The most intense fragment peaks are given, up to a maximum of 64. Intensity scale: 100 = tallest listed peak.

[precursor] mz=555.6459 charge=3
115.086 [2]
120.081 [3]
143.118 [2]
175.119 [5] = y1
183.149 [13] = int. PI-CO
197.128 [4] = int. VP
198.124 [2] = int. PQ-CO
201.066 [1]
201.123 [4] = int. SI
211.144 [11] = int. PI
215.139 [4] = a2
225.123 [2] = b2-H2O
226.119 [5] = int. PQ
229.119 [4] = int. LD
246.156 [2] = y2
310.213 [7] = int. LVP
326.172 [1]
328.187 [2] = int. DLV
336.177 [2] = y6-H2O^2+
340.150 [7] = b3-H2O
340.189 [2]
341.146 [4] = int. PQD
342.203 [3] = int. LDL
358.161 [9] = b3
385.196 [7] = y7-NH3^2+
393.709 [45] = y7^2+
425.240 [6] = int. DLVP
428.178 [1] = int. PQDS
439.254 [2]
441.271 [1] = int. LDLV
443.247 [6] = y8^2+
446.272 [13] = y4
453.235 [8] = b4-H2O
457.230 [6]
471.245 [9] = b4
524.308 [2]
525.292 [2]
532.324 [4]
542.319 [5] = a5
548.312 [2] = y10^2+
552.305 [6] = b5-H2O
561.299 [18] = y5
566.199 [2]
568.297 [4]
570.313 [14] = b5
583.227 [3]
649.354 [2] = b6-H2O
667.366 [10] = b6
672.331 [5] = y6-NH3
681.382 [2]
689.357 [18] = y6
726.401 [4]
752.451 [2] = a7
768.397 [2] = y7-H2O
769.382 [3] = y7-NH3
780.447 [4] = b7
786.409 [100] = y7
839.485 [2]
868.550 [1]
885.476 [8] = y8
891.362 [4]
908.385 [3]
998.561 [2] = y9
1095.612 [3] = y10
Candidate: ELDLVPIVPQDSIAR
Certainty: 0.99
Other possibilities: -
Modified residues: none
Chemical formula: C74H125N19O24
Calculated mass: 1663.9145 Da
Intensity explained: 88%
Bonds covered: 11 of 14
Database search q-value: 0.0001
From protein: Ferritin (KIW84_021040, A0A9D4YB96)
Location: 101-115
Organism: Pisum sativum
Measured neutral mass: 1663.916 Da

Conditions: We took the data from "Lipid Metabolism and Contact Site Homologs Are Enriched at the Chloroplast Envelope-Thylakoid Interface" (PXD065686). Sample species: Lathyrus oleraceus. Sample details: material: chloroplast membrane fraction; extract: sucrose gradient membrane fraction, in-gel tryptic digest. Digestion was done with trypsin. Instrument used: Orbitrap Eclipse.